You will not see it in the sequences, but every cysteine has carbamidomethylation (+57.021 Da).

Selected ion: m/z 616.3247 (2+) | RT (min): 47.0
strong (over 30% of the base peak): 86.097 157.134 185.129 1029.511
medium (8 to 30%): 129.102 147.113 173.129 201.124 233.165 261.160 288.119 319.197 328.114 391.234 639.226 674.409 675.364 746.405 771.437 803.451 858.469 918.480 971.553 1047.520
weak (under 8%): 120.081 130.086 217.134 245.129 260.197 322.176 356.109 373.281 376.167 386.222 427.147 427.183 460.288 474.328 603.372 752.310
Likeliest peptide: ALT[Formyl]DEAETLLK
Probability correct: 0.90
Calculated monoisotopic mass: 1230.6343 Da | Error: +0.4 ppm | Cleavages seen: 9 of 10 | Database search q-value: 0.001 | Stretches of unproven order: A1-L2
Assigned peaks:
a2: 157.134
Imm-L/I: 86.097
y9-H2O: 1029.511
b2: 185.129
y1: 147.113
y6: 674.409
y8: 918.480
y9: 1047.520
y7: 803.451
y1-H2O: 129.102
y4: 474.328
y5: 603.372
y1-NH3: 130.086
y2: 260.197
y3: 373.281

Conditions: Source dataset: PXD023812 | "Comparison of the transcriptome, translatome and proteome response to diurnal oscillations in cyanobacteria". Source organism: Synechocystis sp. PCC 6803 substr. GT-I. Sample conditions: strain: PCC 6803 substrain GT-I; material: cells; medium: BG-11; setting: turbidostat photobioreactor, artificial day-night light regime, 7% CO2. The sample was digested using trypsin. Spectra were acquired by HCD fragmentation; the instrument was Q Exactive HF.